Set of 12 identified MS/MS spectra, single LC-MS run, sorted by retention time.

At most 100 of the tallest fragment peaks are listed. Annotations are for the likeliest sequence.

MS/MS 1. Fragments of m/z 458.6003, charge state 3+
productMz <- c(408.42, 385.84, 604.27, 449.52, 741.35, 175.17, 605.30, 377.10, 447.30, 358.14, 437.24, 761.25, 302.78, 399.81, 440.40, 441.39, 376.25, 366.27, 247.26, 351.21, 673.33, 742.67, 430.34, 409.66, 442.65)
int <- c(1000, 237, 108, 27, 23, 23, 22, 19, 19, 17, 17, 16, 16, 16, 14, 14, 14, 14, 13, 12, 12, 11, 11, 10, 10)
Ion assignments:
| m/z | ion |
|---|---|
| 673.33 | y4 |
| 385.84 | y5^2 |
| 449.52 | y6^2 |
| 604.27 | b3 |
| 605.30 | b3+i |
Suggested sequence: (tmt)-M(ox)VQPPEAK(tmt)
Confidence: very strong

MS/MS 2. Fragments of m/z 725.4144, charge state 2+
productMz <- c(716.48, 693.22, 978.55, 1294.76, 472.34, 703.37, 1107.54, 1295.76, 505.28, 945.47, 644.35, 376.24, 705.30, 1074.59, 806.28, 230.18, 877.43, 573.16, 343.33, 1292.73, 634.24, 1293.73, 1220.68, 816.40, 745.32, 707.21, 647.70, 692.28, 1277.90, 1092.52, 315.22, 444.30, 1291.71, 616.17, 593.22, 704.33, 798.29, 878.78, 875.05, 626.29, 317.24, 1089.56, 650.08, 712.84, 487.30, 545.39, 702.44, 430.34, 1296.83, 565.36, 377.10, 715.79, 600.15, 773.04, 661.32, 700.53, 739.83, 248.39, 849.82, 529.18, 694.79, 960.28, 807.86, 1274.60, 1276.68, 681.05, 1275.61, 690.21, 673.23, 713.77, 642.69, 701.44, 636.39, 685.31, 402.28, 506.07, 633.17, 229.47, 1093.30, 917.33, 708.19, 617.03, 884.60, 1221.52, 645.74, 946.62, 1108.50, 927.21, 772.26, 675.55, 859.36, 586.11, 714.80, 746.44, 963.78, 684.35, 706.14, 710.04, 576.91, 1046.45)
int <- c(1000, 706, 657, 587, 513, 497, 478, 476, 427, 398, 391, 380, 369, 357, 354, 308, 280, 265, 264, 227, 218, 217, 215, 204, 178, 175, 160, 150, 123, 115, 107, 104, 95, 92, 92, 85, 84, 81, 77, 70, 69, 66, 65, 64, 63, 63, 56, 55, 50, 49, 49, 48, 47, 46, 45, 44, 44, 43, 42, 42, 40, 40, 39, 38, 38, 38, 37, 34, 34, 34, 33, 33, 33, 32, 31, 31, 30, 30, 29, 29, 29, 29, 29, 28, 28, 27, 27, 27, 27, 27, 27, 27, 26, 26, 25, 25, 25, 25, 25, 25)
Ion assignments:
| m/z | ion |
|---|---|
| 376.24 | y1 |
| 505.28 | y2 |
| 634.24 | y3 |
| 705.30 | y4 |
| 806.28 | y5 |
| 877.43 | y6 |
| 978.55 | y7 |
| 1107.54 | y8 |
| 343.33 | b1 |
| 472.34 | b2 |
| 573.16 | b3 |
| 644.35 | b4 |
| 745.32 | b5 |
| 816.40 | b6 |
| 945.47 | b7 |
| 1074.59 | b8 |
| 487.30 | y2-H2O |
| 859.36 | y6-H2O |
| 1089.56 | y8-H2O |
| 626.29 | b4-H2O |
| 798.29 | b6-H2O |
| 315.22 | a1 |
| 444.30 | a2 |
| 716.48 | precursor-H2O^2 |
| 377.10 | y1+i |
| 706.14 | y4+i |
| 746.44 | b5+i |
| 946.62 | b7+i |
| 1108.50 | y8+i |
Suggested sequence: (tmt)-LETATAEEK(tmt)
Confidence: very strong

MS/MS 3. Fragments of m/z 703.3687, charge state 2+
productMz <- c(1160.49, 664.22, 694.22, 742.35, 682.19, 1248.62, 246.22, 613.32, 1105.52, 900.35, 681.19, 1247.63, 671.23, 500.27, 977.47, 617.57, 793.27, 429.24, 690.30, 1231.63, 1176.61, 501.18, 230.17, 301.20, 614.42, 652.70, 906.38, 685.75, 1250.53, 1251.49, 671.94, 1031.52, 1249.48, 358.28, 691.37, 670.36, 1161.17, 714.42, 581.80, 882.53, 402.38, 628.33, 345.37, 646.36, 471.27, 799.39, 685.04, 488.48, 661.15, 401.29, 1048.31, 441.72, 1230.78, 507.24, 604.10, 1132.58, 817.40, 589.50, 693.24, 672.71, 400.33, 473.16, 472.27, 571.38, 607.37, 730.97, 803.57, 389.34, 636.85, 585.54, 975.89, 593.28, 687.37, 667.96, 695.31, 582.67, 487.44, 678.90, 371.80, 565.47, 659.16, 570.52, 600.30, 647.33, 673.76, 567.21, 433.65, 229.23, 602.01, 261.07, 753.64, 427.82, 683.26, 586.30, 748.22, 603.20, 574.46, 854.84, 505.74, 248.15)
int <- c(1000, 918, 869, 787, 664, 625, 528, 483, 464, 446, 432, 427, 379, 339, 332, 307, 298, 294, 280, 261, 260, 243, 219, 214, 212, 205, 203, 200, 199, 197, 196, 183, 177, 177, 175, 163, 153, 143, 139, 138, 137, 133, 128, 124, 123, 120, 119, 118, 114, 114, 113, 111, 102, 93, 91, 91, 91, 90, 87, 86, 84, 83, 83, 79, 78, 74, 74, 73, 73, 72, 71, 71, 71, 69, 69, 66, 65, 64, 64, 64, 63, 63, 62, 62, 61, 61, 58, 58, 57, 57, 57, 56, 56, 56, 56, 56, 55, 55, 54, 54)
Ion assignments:
| m/z | ion |
|---|---|
| 246.22 | y2 |
| 607.37 | y5 |
| 664.22 | y6 |
| 793.27 | y7 |
| 906.38 | y8 |
| 977.47 | y9 |
| 1105.52 | y11 |
| 301.20 | b1 |
| 358.28 | b2 |
| 429.24 | b3 |
| 500.27 | b4 |
| 613.32 | b5 |
| 742.35 | b6 |
| 799.39 | b7 |
| 900.35 | b8 |
| 1031.52 | b9 |
| 1160.49 | b10 |
| 1231.63 | b11 |
| 882.53 | b8-H2O |
| 401.29 | a3 |
| 714.42 | a6 |
| 1132.58 | a10 |
| 694.22 | precursor-H2O^2 |
| 614.42 | b5+i |
Suggested sequence: (tmt)-AGAALEGTMEAR
Confidence: very strong

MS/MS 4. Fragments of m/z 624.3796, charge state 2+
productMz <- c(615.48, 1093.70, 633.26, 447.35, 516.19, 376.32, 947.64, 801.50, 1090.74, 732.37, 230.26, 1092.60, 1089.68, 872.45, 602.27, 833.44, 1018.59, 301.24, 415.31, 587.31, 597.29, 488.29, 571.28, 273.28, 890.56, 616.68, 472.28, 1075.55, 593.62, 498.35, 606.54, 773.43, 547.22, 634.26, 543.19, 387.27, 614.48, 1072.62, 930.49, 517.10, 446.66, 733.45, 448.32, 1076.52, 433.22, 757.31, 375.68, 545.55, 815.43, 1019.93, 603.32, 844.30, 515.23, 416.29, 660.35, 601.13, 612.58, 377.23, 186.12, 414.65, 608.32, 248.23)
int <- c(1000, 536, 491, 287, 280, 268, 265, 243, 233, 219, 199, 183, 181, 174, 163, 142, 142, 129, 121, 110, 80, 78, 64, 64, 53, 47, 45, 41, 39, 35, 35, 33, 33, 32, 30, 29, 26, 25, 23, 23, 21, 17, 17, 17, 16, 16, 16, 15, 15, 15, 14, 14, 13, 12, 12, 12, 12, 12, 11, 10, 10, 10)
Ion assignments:
| m/z | ion |
|---|---|
| 376.32 | y1 |
| 447.35 | y2 |
| 633.26 | y3 |
| 732.37 | y4 |
| 833.44 | y5 |
| 947.64 | y6 |
| 301.24 | b1 |
| 415.31 | b2 |
| 516.19 | b3 |
| 801.50 | b5 |
| 872.45 | b6 |
| 930.49 | y6-NH3 |
| 498.35 | b3-H2O |
| 597.29 | b4-H2O |
| 273.28 | a1 |
| 387.27 | a2 |
| 488.29 | a3 |
| 587.31 | a4 |
| 773.43 | a5 |
| 377.23 | y1+i |
| 416.29 | b2+i |
| 448.32 | y2+i |
| 517.10 | b3+i |
| 634.26 | y3+i |
| 733.45 | y4+i |
Suggested sequence: (tmt)-ANTVWAK(tmt)
Confidence: very strong

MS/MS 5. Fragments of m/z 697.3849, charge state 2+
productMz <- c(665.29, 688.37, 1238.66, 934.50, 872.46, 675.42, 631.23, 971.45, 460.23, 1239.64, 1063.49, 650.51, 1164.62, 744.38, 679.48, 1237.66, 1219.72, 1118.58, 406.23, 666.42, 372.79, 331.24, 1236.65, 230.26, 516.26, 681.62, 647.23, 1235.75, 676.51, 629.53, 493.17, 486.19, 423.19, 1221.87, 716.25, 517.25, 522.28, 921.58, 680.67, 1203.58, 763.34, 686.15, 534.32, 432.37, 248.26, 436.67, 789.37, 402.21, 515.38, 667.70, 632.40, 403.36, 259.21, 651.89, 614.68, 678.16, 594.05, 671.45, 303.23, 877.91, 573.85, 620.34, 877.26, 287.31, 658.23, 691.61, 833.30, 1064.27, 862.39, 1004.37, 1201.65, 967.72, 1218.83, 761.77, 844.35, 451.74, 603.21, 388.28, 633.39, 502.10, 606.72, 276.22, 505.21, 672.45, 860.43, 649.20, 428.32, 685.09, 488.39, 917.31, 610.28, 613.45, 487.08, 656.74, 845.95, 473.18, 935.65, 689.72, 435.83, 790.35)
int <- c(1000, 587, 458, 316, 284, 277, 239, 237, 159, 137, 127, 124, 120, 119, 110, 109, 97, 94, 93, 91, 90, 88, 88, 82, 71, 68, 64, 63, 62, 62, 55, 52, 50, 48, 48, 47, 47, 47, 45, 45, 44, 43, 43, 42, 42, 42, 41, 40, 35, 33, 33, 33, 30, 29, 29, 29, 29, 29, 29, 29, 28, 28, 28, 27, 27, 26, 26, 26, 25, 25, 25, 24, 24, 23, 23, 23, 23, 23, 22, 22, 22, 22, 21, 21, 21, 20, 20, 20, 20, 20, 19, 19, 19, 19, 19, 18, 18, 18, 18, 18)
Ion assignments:
| m/z | ion |
|---|---|
| 276.22 | y2 |
| 423.19 | y3 |
| 522.28 | y4 |
| 650.51 | y5 |
| 763.34 | y6 |
| 934.50 | y8 |
| 1063.49 | y9 |
| 331.24 | b1 |
| 460.23 | b2 |
| 631.23 | b4 |
| 744.38 | b5 |
| 872.46 | b6 |
| 971.45 | b7 |
| 1118.58 | b8 |
| 1219.72 | b9 |
| 259.21 | y2-NH3 |
| 406.23 | y3-NH3 |
| 505.21 | y4-NH3 |
| 860.43 | y7-NH3 |
| 1201.65 | b9-H2O |
| 303.23 | a1 |
| 688.37 | precursor-H2O^2 |
| 935.65 | y8+i |
Suggested sequence: (tmt)-TEGNIQVFTR
Confidence: very strong

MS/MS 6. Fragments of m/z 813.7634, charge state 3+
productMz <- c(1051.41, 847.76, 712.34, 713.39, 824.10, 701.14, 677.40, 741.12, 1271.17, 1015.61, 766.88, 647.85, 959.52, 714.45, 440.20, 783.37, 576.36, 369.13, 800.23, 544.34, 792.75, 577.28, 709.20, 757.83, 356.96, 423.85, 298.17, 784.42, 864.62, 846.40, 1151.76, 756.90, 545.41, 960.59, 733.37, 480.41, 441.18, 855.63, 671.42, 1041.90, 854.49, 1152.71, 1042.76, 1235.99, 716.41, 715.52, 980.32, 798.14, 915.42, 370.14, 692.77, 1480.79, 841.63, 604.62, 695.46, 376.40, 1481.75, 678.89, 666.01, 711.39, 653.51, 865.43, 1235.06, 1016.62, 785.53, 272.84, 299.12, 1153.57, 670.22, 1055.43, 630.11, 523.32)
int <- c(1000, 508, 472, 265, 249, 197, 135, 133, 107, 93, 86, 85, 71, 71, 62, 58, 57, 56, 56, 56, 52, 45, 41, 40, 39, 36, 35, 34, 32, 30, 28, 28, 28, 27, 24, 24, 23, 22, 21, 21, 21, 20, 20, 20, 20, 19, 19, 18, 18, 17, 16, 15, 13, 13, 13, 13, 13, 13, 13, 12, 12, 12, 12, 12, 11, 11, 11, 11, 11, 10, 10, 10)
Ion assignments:
| m/z | ion |
|---|---|
| 741.12 | y11^2 |
| 709.20 | b5 |
| 846.40 | b6 |
| 423.85 | b6^2 |
| 959.52 | b7 |
| 480.41 | b7^2 |
| 756.90 | b13^2 |
| 647.85 | y9-H2O^2 |
| 960.59 | b7+i |
Suggested sequence: (tmt)-AASYSHIPASGIQQEM(ox)FK(tmt)
Confidence: strong

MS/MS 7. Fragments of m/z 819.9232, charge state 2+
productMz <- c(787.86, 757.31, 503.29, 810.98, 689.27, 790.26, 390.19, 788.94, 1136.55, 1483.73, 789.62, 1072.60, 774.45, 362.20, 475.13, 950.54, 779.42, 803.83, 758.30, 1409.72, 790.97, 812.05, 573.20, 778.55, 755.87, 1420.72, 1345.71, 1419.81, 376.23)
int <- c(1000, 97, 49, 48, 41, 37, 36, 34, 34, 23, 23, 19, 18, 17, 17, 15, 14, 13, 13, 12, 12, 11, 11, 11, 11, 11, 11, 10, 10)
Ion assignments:
| m/z | ion |
|---|---|
| 376.23 | y1 |
| 1136.55 | y7 |
| 390.19 | b1 |
| 503.29 | b2 |
| 689.27 | b3 |
| 362.20 | a1 |
| 790.26 | a4 |
| 810.98 | precursor-H2O^2 |
Suggested sequence: (tmt)-C(cam)IWEPSNM(ox)K(tmt)
Confidence: strong

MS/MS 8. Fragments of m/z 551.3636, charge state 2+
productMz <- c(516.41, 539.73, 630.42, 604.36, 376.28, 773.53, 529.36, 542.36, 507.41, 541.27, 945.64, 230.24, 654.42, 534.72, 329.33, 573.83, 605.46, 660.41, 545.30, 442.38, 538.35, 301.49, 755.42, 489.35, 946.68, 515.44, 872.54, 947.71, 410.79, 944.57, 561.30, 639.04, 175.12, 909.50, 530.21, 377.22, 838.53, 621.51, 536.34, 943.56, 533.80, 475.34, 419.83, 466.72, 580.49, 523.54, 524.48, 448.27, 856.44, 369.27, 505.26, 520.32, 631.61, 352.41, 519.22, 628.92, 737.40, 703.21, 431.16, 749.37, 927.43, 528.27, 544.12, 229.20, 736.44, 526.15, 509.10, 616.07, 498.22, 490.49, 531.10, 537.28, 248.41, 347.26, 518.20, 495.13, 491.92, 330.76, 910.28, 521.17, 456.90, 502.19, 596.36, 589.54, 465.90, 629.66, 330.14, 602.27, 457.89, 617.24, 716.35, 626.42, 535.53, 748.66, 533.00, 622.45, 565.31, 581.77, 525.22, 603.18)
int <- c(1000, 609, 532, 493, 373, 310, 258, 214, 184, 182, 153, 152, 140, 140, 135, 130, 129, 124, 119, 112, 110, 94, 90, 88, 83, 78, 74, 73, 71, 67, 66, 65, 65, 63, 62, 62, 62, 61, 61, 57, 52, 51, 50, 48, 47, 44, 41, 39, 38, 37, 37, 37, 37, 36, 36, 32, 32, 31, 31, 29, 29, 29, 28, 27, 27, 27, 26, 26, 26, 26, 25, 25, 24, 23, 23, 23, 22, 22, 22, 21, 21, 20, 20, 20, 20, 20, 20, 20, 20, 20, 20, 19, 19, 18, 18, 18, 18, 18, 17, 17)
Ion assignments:
| m/z | ion |
|---|---|
| 175.12 | y1 |
| 347.26 | y3 |
| 448.27 | y4 |
| 561.30 | y5 |
| 660.41 | y6 |
| 773.53 | y7 |
| 329.33 | b1 |
| 442.38 | b2 |
| 541.27 | b3 |
| 654.42 | b4 |
| 856.44 | b6 |
| 838.53 | b6-H2O |
| 909.50 | b7-H2O |
| 755.42 | b5 or y7-H2O |
| 542.36 | precursor-H2O^2 |
Suggested sequence: (tmt)-VLVITTAR
Confidence: very strong

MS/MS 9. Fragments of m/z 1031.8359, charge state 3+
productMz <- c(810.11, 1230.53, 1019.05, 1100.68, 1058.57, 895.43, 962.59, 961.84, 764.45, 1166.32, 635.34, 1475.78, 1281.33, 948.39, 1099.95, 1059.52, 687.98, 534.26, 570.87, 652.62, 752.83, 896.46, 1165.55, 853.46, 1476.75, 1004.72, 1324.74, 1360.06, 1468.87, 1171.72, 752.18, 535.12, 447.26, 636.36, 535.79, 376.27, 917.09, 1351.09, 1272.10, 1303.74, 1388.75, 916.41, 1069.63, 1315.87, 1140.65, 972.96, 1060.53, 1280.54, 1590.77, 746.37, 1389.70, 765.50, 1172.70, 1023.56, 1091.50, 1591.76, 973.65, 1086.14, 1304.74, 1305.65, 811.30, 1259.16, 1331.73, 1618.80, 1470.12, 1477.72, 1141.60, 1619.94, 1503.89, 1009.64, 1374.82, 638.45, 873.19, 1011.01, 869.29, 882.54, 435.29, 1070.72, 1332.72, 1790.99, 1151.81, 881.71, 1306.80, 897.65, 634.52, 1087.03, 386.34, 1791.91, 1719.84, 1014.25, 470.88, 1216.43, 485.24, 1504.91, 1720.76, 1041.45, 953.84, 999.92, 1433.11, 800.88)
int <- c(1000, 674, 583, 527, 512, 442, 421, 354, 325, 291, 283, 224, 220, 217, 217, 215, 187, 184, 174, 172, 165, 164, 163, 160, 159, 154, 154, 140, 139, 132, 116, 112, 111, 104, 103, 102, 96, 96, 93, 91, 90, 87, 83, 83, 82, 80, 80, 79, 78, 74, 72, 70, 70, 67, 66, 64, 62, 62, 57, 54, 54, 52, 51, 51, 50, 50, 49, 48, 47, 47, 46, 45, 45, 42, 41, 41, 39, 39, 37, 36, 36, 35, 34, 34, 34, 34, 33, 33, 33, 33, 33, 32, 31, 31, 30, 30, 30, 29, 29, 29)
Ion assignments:
| m/z | ion |
|---|---|
| 376.27 | y1 |
| 447.26 | y2 |
| 534.26 | y3 |
| 635.34 | y4 |
| 764.45 | y5 |
| 895.43 | y6 |
| 1058.57 | y7 |
| 1171.72 | y8 |
| 1331.73 | y9 |
| 1388.75 | y10 |
| 1475.78 | y11 |
| 1590.77 | y12 |
| 1719.84 | y13 |
| 386.34 | b1 |
| 485.24 | b2 |
| 435.29 | b6^2 |
| 470.88 | b7^2 |
| 1069.63 | b8 |
| 535.79 | b8^2 |
| 1140.65 | b9 |
| 570.87 | b9^2 |
| 1303.74 | b10 |
| 652.62 | b10^2 |
| 1374.82 | b11 |
| 687.98 | b11^2 |
| 1503.89 | b12 |
| 752.83 | b12^2 |
| 1618.80 | b13 |
| 810.11 | b13^2 |
| 853.46 | b14^2 |
| 961.84 | b16^2 |
| 1099.95 | b18^2 |
| 1165.55 | b19^2 |
| 1230.53 | b20^2 |
| 1280.54 | b21^2 |
| 1360.06 | b23^2 |
| 746.37 | y5-H2O |
| 800.88 | b13-H2O^2 |
| 1351.09 | b23-NH3^2 or b23-H2O^2 |
| 765.50 | y5+i |
| 896.46 | y6+i |
| 1059.52 | y7+i |
| 1070.72 | b8+i |
| 1141.60 | b9+i |
| 1172.70 | y8+i |
| 1304.74 | b10+i |
| 1332.72 | y9+i |
| 1389.70 | y10+i |
| 1476.75 | y11+i |
| 1504.91 | b12+i |
| 1591.76 | y12+i |
| 1619.94 | b13+i |
| 1720.76 | y13+i |
Suggested sequence: (tmt)-RVPASEAEAYAEDSGC(cam)IYMETSAK(tmt)
Confidence: very strong

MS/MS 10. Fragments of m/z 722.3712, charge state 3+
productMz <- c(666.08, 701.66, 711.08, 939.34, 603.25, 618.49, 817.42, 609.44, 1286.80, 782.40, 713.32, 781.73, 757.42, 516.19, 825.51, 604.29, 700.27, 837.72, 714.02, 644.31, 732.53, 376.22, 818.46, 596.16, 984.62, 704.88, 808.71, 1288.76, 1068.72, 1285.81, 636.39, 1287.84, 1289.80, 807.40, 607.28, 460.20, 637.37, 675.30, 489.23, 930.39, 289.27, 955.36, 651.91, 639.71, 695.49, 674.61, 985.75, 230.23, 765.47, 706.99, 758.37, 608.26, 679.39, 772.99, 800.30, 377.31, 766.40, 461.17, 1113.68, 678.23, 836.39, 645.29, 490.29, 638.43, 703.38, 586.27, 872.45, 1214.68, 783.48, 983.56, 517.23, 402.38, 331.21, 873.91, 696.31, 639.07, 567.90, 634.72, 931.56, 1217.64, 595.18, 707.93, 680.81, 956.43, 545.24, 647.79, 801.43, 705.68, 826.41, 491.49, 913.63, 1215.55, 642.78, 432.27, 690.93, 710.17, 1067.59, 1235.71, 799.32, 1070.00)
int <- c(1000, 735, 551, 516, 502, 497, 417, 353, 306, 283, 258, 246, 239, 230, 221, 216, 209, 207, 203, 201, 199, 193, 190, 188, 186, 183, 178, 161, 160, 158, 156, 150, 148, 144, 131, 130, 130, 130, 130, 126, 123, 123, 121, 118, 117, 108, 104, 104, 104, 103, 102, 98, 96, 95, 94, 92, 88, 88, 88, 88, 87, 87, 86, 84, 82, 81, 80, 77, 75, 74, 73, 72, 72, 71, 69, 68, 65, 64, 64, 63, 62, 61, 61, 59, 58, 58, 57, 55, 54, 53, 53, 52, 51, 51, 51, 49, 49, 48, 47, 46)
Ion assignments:
| m/z | ion |
|---|---|
| 516.19 | y4 |
| 603.25 | y5 |
| 817.42 | y7 |
| 647.79 | y11^2 |
| 704.88 | y12^2 |
| 331.21 | b1 |
| 545.24 | b3 |
| 644.31 | b4 |
| 757.42 | b5 |
| 872.45 | b6 |
| 567.90 | b8^2 |
| 618.49 | b9^2 |
| 675.30 | b10^2 |
| 732.53 | b11^2 |
| 825.51 | b13^2 |
| 939.34 | b15^2 |
| 586.27 | y5-NH3 |
| 799.32 | y7-H2O |
| 800.30 | y7-NH3 |
| 609.44 | b9-H2O^2 |
| 666.08 | b10-H2O^2 |
| 772.99 | b12-H2O^2 |
| 604.29 | y5+i |
| 645.29 | b4+i |
| 758.37 | b5+i |
| 801.43 | y7-NH3+i |
| 818.46 | y7+i |
Suggested sequence: (tmt)-TVDVIDM(ox)DTIDVSNLNR
Confidence: very strong

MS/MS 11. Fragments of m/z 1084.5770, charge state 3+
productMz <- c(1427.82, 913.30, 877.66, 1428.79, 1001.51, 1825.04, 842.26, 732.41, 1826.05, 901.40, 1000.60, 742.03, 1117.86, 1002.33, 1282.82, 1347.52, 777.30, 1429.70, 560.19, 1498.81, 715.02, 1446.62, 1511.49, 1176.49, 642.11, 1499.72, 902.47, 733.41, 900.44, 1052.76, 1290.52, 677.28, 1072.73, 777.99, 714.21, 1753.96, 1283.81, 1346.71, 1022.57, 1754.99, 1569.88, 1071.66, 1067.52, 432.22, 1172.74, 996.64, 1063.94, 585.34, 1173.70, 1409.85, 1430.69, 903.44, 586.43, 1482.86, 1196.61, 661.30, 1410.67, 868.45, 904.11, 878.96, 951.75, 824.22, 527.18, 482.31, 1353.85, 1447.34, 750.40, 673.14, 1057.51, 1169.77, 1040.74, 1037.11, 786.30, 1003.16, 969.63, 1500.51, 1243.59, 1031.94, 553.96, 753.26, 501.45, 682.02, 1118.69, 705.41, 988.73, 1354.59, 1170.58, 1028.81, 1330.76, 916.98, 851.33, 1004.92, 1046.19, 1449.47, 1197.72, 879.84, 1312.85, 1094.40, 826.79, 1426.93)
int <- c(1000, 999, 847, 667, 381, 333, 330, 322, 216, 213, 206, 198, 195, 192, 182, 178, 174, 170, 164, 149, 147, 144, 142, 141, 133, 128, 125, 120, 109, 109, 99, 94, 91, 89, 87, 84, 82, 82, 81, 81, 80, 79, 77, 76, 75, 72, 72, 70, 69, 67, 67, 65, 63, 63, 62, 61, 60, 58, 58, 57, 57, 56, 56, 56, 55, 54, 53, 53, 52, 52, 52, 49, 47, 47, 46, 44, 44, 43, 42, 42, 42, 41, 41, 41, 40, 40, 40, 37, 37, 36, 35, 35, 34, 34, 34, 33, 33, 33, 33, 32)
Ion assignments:
| m/z | ion |
|---|---|
| 432.22 | y4 |
| 560.19 | y5 |
| 901.40 | y8 |
| 1000.60 | y9 |
| 1071.66 | y10 |
| 1172.74 | y11 |
| 1243.59 | y12 |
| 1330.76 | y13 |
| 1427.82 | y14 |
| 1498.81 | y15 |
| 1569.88 | y16 |
| 661.30 | b4 |
| 732.41 | b5 |
| 900.44 | b7 |
| 1001.51 | b8 |
| 1169.77 | b10 |
| 1282.82 | b11 |
| 642.11 | b11^2 |
| 1353.85 | b12 |
| 1482.86 | b13 |
| 842.26 | b15^2 |
| 1753.96 | b16 |
| 877.66 | b16^2 |
| 1825.04 | b17 |
| 913.30 | b17^2 |
| 1040.74 | b20^2 |
| 1290.52 | b25^2 |
| 1346.71 | b26^2 |
| 1446.62 | b28^2 |
| 1409.85 | y14-H2O |
| 1117.86 | b22-H2O^2 or y23-NH3^2 |
| 1176.49 | b23^2 or y24^2 |
| 733.41 | b5+i |
| 902.47 | y8+i |
| 1002.33 | b8+i |
| 1170.58 | b10+i |
| 1173.70 | y11+i |
| 1283.81 | b11+i |
| 1410.67 | y14-H2O+i |
| 1428.79 | y14+i |
| 1499.72 | y15+i |
| 1754.99 | b16+i |
| 1826.05 | b17+i |
Suggested sequence: (tmt)-FVGQAPATPAIAEAEAAPSATAVDLLQAEGR
Confidence: very strong

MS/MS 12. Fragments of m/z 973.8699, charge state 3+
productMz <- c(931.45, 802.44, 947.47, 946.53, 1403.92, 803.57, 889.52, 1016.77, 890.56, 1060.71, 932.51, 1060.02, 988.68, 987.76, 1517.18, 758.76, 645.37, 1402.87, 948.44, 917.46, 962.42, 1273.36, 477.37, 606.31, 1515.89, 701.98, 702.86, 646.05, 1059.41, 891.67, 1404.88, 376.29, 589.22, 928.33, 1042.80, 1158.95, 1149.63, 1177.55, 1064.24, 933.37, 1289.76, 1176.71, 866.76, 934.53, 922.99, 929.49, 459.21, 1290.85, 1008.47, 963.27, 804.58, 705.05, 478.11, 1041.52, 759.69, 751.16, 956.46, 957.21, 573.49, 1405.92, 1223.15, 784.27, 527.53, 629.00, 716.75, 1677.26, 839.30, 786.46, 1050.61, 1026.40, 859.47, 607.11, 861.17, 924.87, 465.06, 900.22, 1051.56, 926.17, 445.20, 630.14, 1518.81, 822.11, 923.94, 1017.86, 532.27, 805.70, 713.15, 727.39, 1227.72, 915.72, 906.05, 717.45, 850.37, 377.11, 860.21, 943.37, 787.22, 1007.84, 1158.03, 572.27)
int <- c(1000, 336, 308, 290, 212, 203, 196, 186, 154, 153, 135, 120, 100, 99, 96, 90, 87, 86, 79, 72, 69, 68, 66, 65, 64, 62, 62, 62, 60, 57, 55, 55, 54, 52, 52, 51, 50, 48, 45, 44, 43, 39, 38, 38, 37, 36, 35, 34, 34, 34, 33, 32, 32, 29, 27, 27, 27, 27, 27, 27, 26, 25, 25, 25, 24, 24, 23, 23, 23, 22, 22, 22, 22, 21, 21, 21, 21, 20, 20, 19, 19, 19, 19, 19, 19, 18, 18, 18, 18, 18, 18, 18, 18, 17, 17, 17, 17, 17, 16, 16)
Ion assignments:
| m/z | ion |
|---|---|
| 376.29 | y1 |
| 477.37 | y2 |
| 606.31 | y3 |
| 802.44 | y5 |
| 889.52 | y6 |
| 946.53 | y7 |
| 702.86 | y11^2 |
| 1176.71 | b9 |
| 1289.76 | b10 |
| 645.37 | b10^2 |
| 1402.87 | b11 |
| 701.98 | b11^2 |
| 1515.89 | b12 |
| 758.76 | b12^2 |
| 931.45 | b15^2 |
| 987.76 | b16^2 |
| 1060.02 | b18^2 |
| 1050.61 | b18-H2O^2 |
| 377.11 | y1+i |
| 803.57 | y5+i |
| 1290.85 | b10+i |
Suggested sequence: (tmt)-LDDGTGQFILILC(cam)NAIGSPVETK(tmt)
Confidence: very strong

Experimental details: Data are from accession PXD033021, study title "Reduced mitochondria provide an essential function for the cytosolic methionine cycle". Organism(s): Paratrimastix pyriformis. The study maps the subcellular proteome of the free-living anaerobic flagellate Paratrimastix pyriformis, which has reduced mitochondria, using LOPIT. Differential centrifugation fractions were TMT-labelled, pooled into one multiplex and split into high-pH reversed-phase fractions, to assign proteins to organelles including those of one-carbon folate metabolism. Differential centrifugation fractions (9 pellets plus cytosol); SP3 trypsin digestion; TMT10plex labelling; pooled and high-pH reversed-phase fractionated into 8 fractions; nanoLC on 50 cm EASY-Spray column, Orbitrap Fusion SPS-MS3. The proteins were cleaved with trypsin. MS instrument: Orbitrap Fusion | fragmentation: CID. Fragment tolerance: 0.5 m/z.